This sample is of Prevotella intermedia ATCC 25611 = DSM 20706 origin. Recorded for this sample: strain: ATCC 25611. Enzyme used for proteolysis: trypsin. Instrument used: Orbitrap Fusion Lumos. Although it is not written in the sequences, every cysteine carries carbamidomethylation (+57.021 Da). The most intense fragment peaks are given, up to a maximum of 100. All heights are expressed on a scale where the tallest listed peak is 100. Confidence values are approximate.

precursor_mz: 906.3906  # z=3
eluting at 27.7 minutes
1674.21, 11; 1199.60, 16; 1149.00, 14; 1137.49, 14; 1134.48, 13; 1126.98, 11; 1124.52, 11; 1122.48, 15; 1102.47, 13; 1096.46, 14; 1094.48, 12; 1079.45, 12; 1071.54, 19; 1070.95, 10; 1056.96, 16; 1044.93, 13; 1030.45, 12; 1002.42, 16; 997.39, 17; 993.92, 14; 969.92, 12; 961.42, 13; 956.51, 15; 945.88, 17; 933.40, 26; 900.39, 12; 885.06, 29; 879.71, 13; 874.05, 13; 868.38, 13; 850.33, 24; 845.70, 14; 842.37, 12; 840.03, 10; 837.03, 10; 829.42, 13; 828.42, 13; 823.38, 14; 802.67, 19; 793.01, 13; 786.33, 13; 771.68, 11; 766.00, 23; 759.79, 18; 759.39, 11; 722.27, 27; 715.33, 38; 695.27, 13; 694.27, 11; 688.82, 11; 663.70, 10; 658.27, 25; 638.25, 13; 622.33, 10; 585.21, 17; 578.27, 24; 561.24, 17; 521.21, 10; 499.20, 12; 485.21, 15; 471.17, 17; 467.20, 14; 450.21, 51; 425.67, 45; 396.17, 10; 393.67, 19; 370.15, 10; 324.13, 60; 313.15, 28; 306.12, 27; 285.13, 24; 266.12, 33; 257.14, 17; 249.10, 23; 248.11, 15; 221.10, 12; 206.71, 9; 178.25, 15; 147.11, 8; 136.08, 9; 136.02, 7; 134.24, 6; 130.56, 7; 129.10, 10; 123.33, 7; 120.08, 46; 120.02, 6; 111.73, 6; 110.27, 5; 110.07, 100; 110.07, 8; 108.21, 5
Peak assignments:
y2 313.15
y3 450.21
y4 578.27
y5 715.33
y6 828.42
y7 956.51
y8 1071.54
y9 1199.60
b3 324.13
b4 471.17
b5 585.21
b6 722.27
b7 850.33
b7^2 425.67
b8 997.39
b8^2 499.20
b10^2 638.25
b11^2 695.27
b12^2 759.79
b18^2 1134.48
y4-17 561.24
b3-18 306.12
b6-64 658.27
b7-64 786.33
b8-64 933.40
b9-64 1096.46
a6 694.27
parent-64^3 885.06
parent-18^3 900.39
int(HF-28) 257.14
int(HQ) 266.12
int(HF) 285.13
H immonium 110.07
F immonium 120.08
Y immonium 136.08
y6 iso1 829.42
Potential peptides:
1. GEHM[Oxidation]NHQFYDNEQDKIHQHFF, firm
Monoisotopic mass: 2716.1513 Da
Mass error: -0.5 ppm